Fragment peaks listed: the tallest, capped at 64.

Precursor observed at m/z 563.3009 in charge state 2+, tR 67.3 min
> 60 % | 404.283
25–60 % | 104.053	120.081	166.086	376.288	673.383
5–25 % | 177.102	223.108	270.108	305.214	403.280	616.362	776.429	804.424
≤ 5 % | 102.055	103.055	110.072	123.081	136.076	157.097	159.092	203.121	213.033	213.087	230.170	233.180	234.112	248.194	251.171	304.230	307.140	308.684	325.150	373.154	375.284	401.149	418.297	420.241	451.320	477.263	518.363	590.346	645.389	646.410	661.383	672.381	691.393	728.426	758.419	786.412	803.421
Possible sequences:
#1 [TMTpro]-VPDGMVGF	99%
PTMs: a TMTpro tag on the N-terminus | Chemical formula: C45[13C]7H81N9[15N]2O14S | Calculated monoisotopic mass: 1124.5861 Da | Precursor error: +1.0 ppm | Explained intensity: 82% | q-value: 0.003 | Species: Homo sapiens | Cleavage: one end was not made by the enzyme | Order taken from the database: P2-D3
What each peak is: {"immonium M": 104.05, "immonium F": 120.08, "VG internal": 157.10, "y1": 166.09, "PD internal": 213.09, "y2": 223.11, "PDG internal": 270.11, "whole tag": 305.21, "a1": 376.29, "PDGM internal": 401.15, "b1": 404.28, "b3": 616.36, "a4": 645.39, "b4": 673.38, "a5": 776.43, "b5-H2O": 786.41, "b5": 804.42}

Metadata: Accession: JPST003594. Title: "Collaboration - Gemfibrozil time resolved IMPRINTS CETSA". The sample analysed here came from Homo sapiens. Sample details: strain: PC3; fraction: 8. Cleaved with trypsin. The fragmentation method was HCD, and the measurements were made on Q Exactive.